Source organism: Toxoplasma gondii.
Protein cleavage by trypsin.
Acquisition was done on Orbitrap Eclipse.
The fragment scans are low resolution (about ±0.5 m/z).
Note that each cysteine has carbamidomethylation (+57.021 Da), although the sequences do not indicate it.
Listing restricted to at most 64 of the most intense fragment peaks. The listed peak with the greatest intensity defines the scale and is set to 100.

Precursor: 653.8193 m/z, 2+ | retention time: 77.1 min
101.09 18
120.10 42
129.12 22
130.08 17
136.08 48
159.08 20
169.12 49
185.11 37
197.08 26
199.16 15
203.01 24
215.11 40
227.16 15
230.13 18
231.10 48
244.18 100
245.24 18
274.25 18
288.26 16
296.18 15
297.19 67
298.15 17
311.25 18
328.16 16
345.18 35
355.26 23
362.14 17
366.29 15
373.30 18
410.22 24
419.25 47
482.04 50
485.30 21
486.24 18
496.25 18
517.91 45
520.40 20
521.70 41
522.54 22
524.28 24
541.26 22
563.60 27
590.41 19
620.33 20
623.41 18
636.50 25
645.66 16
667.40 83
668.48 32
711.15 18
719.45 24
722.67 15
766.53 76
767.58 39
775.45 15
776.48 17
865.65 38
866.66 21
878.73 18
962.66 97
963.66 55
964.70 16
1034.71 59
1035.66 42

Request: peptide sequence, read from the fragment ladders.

The precursor is at m/z 653.8193, its charge is 2+, and its neutral mass is 1305.624 Da.

We read the y series from the C-terminus, starting from water plus a proton (19.018):
y2 244.18: +225.16 = tentatively K/Q + P, order unknown
y3 373.30: +129.12 = E
y4 520.40: +147.10 = F
y5 667.40: +147.00 = F
y6 766.53: +99.13 = V
y7 865.65: +99.12 = V
y8 962.66: +97.01 = P
Step from the last y ion to MH+: 343.97 = an unresolved gap

b fragments, read from the N-terminus, starting with one proton (1.007):
b2 231.10: +230.09 = tentatively D + D, or E + T, or M + V, order unknown
b3 345.18: +114.08 = N
b5 541.26: +196.08 = tentatively P + V, order unknown

Together the steps give [230.09 Da]NPVVFFE[225.16 Da], with each open stretch written as its mass.

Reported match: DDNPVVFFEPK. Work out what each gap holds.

230.09: DD, 230.054 by calculation
225.16: PK, 225.148 by calculation
The whole peptide comes to 1305.624 Da, against 1305.624 measured.

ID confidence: secure
Peak identities: y2 244.18, y8 962.66, y5 667.40, y6 766.53, y8 isotope 963.66, y8++ 482.04, b2 231.10, imm(F) 120.10, y6 isotope 767.58, y7 865.65, b3 345.18, y5 isotope 668.48, b5-NH3 524.28, y3-H2O 355.26, b5 541.26, y1-H2O 129.12, y7 isotope 866.66, y4 520.40, b6-NH3 623.41, y3 373.30, b3-NH3 328.16, y2-NH3 227.16